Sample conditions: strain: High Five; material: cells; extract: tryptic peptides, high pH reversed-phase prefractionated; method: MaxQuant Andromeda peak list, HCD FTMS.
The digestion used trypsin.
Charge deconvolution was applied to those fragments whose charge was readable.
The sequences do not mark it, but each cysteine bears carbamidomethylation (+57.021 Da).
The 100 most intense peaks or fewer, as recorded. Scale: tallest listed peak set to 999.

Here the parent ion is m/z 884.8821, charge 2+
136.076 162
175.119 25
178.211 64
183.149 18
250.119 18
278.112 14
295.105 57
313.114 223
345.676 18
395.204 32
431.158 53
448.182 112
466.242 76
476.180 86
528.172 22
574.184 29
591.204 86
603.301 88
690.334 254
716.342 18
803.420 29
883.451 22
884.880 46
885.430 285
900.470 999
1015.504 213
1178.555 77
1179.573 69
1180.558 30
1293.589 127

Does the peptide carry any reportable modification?
Yes, modified as follows: cyclisation to pyroglutamate on the N-terminus.

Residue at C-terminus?
Arginine, written R.

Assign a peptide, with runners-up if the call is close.
[Gln->pyro-Glu]-QSNYDYDPISHAGYR (confident)

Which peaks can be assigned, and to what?
136.08: imm(Y)
175.12: y1
250.12: int NY-CO
278.11: int NY
295.11: b3-H2O
313.11: b3
395.20: y3
448.18: a4
466.24: y4
476.18: b4
574.18: b5-NH3
591.20: b5
603.30: y5
690.33: y6
803.42: y7
884.88: precursor^2
900.47: y8
1015.50: y9
1178.56: y10
1293.59: y11

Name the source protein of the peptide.
Titin (LOC118265498, A0A9R0EHQ4, Spodoptera frugiperda), residues 1124 to 1138; it is shared, with other genes numbering 1.

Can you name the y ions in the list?
y1, y3, y4, y5, y6, y7, y8, y9, y10 and y11.

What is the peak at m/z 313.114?
m/z 313.114 = b3; the first 3 residues (QSN), charge 1+.

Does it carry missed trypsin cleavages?
No missed sites.